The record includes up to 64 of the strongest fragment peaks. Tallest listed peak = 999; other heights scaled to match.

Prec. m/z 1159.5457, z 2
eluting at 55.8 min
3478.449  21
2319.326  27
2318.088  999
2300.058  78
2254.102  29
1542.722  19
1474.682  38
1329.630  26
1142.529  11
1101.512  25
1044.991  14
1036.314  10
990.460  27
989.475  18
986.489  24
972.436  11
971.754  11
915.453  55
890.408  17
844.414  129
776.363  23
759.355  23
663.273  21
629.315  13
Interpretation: TQM(ox)TGQINVEVDAAPQEDLSR
Est. probability: 90%
Calculated mass: 2317.0856 Da; Mass error: -3.8 ppm; Backbone bonds with an ion: 9 of 20; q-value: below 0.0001
Annotated peaks:
663.273 → b6
776.363 → b7
844.414 → y7
890.408 → b8
915.453 → y8
972.436 → b9-NH3
986.489 → y9
989.475 → b9
1044.991 → y19^2+
1101.512 → y10
1329.630 → y12
1474.682 → b14
1542.722 → y14
2318.088 → p

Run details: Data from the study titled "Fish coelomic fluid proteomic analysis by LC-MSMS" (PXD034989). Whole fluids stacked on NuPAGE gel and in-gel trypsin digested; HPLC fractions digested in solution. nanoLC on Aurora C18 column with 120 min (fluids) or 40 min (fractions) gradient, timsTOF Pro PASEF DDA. Cleaved with trypsin. Acquired on timsTOF Pro.